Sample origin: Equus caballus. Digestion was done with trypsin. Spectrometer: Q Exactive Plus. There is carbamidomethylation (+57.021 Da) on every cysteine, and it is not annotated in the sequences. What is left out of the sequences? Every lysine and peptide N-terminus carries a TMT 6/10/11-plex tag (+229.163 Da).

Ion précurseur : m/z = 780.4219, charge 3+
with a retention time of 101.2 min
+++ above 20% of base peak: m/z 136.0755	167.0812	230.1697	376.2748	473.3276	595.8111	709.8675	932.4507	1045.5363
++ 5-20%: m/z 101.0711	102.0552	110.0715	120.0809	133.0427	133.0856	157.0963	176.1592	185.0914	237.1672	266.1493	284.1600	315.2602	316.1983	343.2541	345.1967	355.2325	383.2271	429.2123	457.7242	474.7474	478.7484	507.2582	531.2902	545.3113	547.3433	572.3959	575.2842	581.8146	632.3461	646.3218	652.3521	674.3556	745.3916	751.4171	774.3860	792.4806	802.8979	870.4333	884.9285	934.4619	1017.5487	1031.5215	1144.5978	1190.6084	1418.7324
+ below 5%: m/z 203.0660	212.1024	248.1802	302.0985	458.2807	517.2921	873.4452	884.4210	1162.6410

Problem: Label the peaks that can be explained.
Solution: [(102.0552, "imm E"), (120.0809, "imm F"), (133.0427, "imm C(cam)"), (136.0755, "imm Y"), (230.1697, "intact tag"), (237.1672, "y2++"), (302.0985, "internal DEG"), (376.2748, "y1"), (473.3276, "y2"), (474.7474, "b6++"), (531.2902, "b7++"), (572.3959, "y3"), (595.8111, "b8++"), (652.3521, "b9++"), (709.8675, "b10++"), (774.3860, "b11++"), (792.4806, "y5"), (802.8979, "b12++"), (884.4210, "b13++"), (884.9285, "b13++ 13C"), (1190.6084, "b8"), (1418.7324, "b10")]

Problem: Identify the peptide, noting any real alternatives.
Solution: RPCFSALELDEGYVPK
Match confidence: firm, 99%